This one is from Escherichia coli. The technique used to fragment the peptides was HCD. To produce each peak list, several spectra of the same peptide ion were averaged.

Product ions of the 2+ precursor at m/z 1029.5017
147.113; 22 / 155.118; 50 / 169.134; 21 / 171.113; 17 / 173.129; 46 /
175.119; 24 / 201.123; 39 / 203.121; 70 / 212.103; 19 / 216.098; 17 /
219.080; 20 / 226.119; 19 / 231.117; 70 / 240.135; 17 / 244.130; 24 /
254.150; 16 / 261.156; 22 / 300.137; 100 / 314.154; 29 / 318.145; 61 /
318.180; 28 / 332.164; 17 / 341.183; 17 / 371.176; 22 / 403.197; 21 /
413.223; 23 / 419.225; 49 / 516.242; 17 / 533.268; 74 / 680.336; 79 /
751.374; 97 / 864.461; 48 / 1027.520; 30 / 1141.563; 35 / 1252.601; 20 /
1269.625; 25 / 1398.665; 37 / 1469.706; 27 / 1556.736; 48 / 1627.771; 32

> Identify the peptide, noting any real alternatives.
VMSIASAEQNYLAFNTGNK
Confidence: 0.99
Other contenders: none

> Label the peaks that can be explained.
300.137: b3-H2O
751.374: y7
680.336: y6
533.268: y5
203.121: a2
231.117: b2
318.145: b3
419.225: y4
1556.736: y14
864.461: y8
173.129: SI-CO internal
201.123: SI internal
1398.665: y12
1141.563: y10
1627.771: y15
1027.520: y9
314.154: MSI-H2O internal
318.180: y3
1469.706: y13
1269.625: y11
244.130: y2-NH3
413.223: b4-H2O
147.113: y1
261.156: y2
403.197: MSIA internal
219.080: MS internal
1252.601: y11-NH3
516.242: y5-NH3
332.164: MSI internal
216.098: NT internal

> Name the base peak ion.
The annotation at m/z 300.137 is b3-H2O, which stands for the first 3 residues (VMS), charge 1+ after loss of water.

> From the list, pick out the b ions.
b2 and b3.